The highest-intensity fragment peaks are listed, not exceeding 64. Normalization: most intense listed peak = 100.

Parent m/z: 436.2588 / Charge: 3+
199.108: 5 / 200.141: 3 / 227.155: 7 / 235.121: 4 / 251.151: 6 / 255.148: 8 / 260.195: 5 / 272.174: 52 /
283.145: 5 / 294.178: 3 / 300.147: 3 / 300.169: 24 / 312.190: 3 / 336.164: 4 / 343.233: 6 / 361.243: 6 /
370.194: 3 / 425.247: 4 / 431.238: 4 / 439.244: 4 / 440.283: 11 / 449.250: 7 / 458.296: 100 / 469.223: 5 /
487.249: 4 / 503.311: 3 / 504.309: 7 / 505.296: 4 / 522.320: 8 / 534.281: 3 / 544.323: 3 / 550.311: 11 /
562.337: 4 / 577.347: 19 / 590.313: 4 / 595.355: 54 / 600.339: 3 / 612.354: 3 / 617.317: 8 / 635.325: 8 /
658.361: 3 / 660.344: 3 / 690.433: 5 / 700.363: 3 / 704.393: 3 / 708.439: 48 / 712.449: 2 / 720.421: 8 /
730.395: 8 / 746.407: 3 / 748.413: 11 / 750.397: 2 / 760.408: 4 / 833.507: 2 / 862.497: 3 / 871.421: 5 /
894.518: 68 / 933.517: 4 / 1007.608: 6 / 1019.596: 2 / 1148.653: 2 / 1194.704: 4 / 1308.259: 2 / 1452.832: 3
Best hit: LWIWLHPTLK
Certainty: 0.99
Not ruled out: none in contention
Chemical formula: C67H99N15O12; Bonds covered: 7 of 9; Neutral mass: 1305.755 Da; Order not shown by the fragments: L1-W2, L9-K10
Fragment ions: 199.108 = PT internal, 251.151 = LH internal, 260.195 = y_2, 272.174 = a_2, 294.178 = PTL-H2O internal, 300.169 = b_2, 312.190 = PTL internal, 336.164 = HPT internal, 343.233 = y_3-H2O, 361.243 = y_3, 425.247 = b_6^2, 439.244 = y_7-NH3^2, 440.283 = y_4-H2O, 449.250 = LHPT internal, 458.296 = y_4, 504.309 = y_8^2, 534.281 = WLHP internal, 550.311 = IWLH internal, 577.347 = y_5-H2O, 595.355 = y_5, 690.433 = y_6-H2O, 708.439 = y_6, 894.518 = y_7, 1007.608 = y_8

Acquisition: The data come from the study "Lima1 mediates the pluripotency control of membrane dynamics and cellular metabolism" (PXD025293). Species sampled: Mus musculus. Sample conditions: treatment: proximity-dependent biotinylation of Lima1 interactors; extract: anti-biotin antibody enrichment of biotinylated peptides. Enzymatic digestion was performed using trypsin. Acquisition instrument: timsTOF Pro. Fragment peaks have been charge-reduced to 1+ wherever their charge could be determined.